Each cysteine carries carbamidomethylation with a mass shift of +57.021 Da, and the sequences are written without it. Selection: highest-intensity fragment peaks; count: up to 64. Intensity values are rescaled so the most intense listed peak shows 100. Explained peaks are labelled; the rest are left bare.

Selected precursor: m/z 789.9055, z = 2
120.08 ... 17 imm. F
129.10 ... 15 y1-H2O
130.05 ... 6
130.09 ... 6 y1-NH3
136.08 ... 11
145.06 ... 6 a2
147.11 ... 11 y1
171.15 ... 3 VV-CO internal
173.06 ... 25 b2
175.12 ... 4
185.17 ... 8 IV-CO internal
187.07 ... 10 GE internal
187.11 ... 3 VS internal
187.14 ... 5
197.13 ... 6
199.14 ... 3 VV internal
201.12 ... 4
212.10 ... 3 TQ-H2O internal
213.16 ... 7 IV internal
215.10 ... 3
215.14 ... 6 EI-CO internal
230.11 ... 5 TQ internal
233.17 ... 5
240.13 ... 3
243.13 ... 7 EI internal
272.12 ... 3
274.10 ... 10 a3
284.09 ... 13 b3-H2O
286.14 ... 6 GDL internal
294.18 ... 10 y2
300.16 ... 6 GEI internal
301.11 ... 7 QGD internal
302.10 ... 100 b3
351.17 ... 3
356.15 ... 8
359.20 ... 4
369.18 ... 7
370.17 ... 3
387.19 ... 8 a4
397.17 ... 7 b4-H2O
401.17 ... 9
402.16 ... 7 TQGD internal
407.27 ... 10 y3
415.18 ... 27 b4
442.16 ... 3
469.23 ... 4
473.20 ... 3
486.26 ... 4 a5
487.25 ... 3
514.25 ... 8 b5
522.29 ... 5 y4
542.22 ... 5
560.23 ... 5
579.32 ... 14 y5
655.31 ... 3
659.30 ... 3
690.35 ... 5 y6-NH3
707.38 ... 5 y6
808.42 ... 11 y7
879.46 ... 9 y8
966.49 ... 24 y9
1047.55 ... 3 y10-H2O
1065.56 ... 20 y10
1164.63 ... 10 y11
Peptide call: N(+0.98)GEIVVSATQGDLFK [99%]
PTMs: deamidation on N1 | Calculated monoisotopic mass: 1577.7937 Da | Bond coverage: 13 of 14 | Organism: Treponema denticola | Precursor neutral mass: 1577.796 Da

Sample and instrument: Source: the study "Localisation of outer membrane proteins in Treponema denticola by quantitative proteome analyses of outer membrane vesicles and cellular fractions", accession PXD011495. The specimen is from Treponema denticola ATCC 35405. Recorded for this sample: strain: ATCC 35405. The protease used was trypsin. Acquisition details: instrument Q Exactive, fragmentation HCD.